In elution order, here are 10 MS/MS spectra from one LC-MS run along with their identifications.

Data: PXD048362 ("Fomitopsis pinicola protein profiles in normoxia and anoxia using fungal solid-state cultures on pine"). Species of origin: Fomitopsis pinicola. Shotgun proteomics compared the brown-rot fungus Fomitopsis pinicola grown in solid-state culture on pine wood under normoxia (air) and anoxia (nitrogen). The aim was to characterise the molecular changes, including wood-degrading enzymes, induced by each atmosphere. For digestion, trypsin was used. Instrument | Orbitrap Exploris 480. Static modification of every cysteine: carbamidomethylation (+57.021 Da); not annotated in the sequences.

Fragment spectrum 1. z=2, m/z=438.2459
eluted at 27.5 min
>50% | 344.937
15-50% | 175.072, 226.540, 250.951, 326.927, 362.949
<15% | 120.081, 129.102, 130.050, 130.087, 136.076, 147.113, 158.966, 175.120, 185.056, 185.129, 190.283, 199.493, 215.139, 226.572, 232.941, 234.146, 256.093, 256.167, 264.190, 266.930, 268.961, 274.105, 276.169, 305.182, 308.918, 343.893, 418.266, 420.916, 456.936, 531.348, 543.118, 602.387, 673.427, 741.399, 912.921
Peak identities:
147.113 y1
234.146 y2
305.182 y3
418.266 y4
531.348 y5
602.387 y6
673.427 y7
274.105 b3
129.102 y1-H2O
130.087 y1-NH3
185.056 b2-H2O
256.093 b3-H2O
175.072 a2
256.167 int(AAL)
Possible sequences: {"DSAALLASK": "99%"}
Precursor error: +1.4 ppm
Backbone bonds with an ion: 7 of 8

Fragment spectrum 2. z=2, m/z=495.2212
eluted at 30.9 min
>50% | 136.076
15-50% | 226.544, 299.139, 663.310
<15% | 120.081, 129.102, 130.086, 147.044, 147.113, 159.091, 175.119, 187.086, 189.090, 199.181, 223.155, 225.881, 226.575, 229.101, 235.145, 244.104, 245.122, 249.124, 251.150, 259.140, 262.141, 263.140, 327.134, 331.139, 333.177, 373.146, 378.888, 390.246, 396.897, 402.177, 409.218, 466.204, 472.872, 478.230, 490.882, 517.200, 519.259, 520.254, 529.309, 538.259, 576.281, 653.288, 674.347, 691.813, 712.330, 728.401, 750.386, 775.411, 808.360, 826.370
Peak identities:
147.113 y1
262.141 y2
333.177 y3
519.259 y4
576.281 y5
663.310 y6
826.370 y7
327.134 b2
129.102 y1-H2O
130.086 y1-NH3
808.360 y7-H2O
299.139 a2
331.139 int(SGW)
402.177 int(SGWA)
136.076 imm(Y)
159.091 imm(W)
Possible sequences: {"YYSGWADK": "99%"}
Precursor error: -1.2 ppm
Backbone bonds with an ion: 7 of 7
From protein: Aldehyde dehydrogenase domain-containing protein (FOMPIDRAFT_1131909, S8DX43)

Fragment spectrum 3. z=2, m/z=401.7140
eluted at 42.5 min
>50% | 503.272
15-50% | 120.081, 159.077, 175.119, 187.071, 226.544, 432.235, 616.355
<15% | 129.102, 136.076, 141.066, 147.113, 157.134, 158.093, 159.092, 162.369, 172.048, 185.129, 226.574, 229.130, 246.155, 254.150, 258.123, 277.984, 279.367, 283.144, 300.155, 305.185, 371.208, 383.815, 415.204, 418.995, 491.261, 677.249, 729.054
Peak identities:
175.119 y1
246.155 y2
432.235 y3
503.272 y4
616.355 y5
187.071 b2
300.155 b3
158.093 y1-NH3
229.130 y2-NH3
415.204 y3-NH3
159.077 a2
157.134 int(AI-CO)
185.129 int(AI)
258.123 int(AW)
371.208 int(IAW)
159.092 imm(W)
Possible sequences: {"DAIAWAR": "98%"}
Precursor error: +0.1 ppm
Backbone bonds with an ion: 5 of 6
From protein: Uncharacterized protein (FOMPIDRAFT_1022658, S8ECR4)

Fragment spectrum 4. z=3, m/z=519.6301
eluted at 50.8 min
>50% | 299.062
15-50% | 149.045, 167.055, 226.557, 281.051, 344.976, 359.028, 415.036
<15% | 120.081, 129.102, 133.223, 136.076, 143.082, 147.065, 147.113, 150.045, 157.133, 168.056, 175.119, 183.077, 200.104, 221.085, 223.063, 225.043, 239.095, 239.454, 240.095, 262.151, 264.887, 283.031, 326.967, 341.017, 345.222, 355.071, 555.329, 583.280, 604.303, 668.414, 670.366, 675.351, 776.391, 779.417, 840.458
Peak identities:
175.119 y1
345.222 y3
604.303 y6
675.351 y7
776.391 y8
555.329 b5
668.414 b6
Possible sequences: {"ERGVLLLTAGSDAVR": "90%"}
Precursor error: +0.2 ppm
Backbone bonds with an ion: 7 of 14
From protein: Acetylornithine transaminase (FOMPIDRAFT_1117671, S8EE61)

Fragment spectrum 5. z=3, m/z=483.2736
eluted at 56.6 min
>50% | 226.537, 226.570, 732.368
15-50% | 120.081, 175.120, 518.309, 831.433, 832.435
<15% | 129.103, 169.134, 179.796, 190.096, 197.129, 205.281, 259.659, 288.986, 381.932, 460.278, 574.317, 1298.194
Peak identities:
175.120 y1
518.309 y4
259.659 y4++
732.368 b6
831.433 b7
120.081 imm(F)
Possible sequences: {"VTRPYDVVPVFR": "90%"}
Precursor error: +0.4 ppm
Backbone bonds with an ion: 4 of 11
From protein: TPPC8 C-terminal Ig-like domain-containing protein (FOMPIDRAFT_139737, S8FRP2)

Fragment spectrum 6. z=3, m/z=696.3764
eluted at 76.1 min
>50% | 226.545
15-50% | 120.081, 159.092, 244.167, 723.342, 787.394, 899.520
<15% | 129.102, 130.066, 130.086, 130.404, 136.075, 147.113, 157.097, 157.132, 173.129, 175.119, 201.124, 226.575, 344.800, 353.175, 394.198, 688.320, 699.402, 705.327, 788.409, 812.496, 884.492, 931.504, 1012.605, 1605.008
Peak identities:
147.113 y1
244.167 y2
699.402 y7
812.496 y8
899.520 y9
1012.605 y10
723.342 b7
129.102 y1-H2O
130.086 y1-NH3
705.327 b7-H2O
Possible sequences: {"EAHNALSPPSAISLDGLGLPK": "90%"}
Precursor error: +0.7 ppm
Backbone bonds with an ion: 7 of 20
From protein: Ubiquitin carboxyl-terminal hydrolase (FOMPIDRAFT_1038210, S8DYQ9)

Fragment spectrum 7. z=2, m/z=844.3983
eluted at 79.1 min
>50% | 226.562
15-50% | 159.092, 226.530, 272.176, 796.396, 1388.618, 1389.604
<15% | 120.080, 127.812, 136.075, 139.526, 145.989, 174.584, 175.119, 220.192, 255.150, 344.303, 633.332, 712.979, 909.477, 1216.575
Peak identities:
175.119 y1
633.332 y6
796.396 y7
909.477 y8
1216.575 y10
1388.618 y12
272.176 a2
120.080 imm(F)
136.075 imm(Y)
159.092 imm(W)
Possible sequences: {"WIGDCFIYTTAANR": "90%"}
Precursor error: -0.2 ppm
Backbone bonds with an ion: 6 of 13

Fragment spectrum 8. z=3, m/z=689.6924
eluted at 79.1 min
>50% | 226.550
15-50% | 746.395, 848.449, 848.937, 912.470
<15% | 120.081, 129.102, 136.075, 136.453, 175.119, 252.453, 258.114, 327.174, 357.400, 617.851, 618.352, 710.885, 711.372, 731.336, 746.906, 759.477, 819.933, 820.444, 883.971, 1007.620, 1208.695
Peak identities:
175.119 y1
617.851 y10++
710.885 y12++
746.395 y13++
819.933 y14++
848.449 y15++
883.971 y16++
912.470 y17++
120.081 imm(F)
136.075 imm(Y)
Possible sequences: {"SGVGAGFAADLNYVELATRR": "90%"}
Precursor error: +0.4 ppm
Backbone bonds with an ion: 8 of 19

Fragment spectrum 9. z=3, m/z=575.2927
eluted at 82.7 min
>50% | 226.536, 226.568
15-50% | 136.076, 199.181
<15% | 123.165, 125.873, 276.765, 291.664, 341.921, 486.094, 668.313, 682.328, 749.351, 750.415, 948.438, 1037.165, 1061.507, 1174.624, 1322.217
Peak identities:
682.328 y5
948.438 y7
1061.507 y8
1174.624 y9
749.351 y11++
199.181 a2
136.076 imm(Y)
Possible sequences: {"ILYCLLEHSFWSR": "90%"}
Precursor error: +0.6 ppm
Backbone bonds with an ion: 5 of 12

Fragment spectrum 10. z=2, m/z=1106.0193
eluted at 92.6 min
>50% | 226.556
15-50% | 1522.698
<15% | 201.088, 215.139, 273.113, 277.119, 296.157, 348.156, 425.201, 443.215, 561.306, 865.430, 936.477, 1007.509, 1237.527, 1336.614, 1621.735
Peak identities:
865.430 y7
936.477 y8
1007.509 y9
1336.614 y12
1522.698 y14
1621.735 y15
443.215 b4
296.157 b3-H2O
425.201 b4-H2O
215.139 a2
348.156 int(AEF)
Possible sequences: {"EIAEFVGEVDDAAAFEEIEK": "90%"}
Precursor error: -1.2 ppm
Backbone bonds with an ion: 7 of 19
From protein: Mannosyl-oligosaccharide glucosidase (FOMPIDRAFT_148297, S8EP12)